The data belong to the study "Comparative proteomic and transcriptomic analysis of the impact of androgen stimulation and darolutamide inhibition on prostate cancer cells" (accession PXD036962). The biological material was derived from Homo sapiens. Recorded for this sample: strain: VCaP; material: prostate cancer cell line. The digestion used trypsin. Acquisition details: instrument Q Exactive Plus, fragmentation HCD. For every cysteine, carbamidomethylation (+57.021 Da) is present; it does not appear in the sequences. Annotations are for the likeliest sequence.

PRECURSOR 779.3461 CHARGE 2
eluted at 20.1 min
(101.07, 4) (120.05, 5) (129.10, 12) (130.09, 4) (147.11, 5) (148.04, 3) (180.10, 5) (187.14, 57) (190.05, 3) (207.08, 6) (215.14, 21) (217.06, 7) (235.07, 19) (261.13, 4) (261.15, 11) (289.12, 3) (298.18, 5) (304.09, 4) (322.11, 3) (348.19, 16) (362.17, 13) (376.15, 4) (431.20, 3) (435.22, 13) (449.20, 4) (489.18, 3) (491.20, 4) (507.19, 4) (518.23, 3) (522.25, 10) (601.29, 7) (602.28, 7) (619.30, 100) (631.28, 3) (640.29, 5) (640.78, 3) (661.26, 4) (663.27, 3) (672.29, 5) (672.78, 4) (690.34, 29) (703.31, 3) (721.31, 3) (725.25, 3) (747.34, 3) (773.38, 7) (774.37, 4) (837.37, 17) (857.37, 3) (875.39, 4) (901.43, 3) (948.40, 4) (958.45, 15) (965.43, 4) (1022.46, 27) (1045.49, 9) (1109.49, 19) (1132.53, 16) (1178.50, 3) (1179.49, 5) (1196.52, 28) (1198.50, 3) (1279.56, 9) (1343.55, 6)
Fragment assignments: y1 at 147.11; y2 at 261.15; y3 at 348.19; y4 at 435.22; y5 at 522.25; y6 at 619.30; y7 at 690.34; y8 at 837.37; y9 at 965.43; y10 at 1022.46; y11 at 1109.49; y12 at 1196.52; y13 at 1343.55; y13²⁺ at 672.29; b2 at 215.14; b3 at 362.17; b4 at 449.20; b7 at 721.31; y1-H2O at 129.10; y1-NH3 at 130.09; y6-H2O at 601.29; y6-NH3 at 602.28; y8-CH4SO at 773.38; y9-NH3 at 948.40; y10-CH4SO at 958.45; y11-CH4SO at 1045.49; y12-CH4SO at 1132.53; y12-H2O at 1178.50; y12-NH3 at 1179.49; y13-CH4SO at 1279.56; y13-H2O²⁺ at 663.27; b3-CH4SO at 298.18; b4-H2O at 431.20; b5-H2O at 518.23; b7-H2O at 703.31; b9-CH4SO at 875.39; a2 at 187.14; internal-M[Oxidation]S-CO at 207.08; internal-M[Oxidation]S-H2O at 217.06; internal-M[Oxidation]S at 235.07; internal-LM[Oxidation] at 261.13; internal-M[Oxidation]SS-H2O at 304.09; internal-M[Oxidation]SS at 322.11; Imm-Q at 101.07
First choice: TLM[Oxidation]SSGQM[Oxidation]APSSSNK [firm, 99%]
Modifications: oxidation on M3 and oxidation on M8 | Error: -2.2 ppm | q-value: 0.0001 | Protein: Proteasome adapter and scaffold protein ECM29 (ECPAS, Q5VYK3) | Position in protein: 632-646 | Measured neutral mass: 1556.678 Da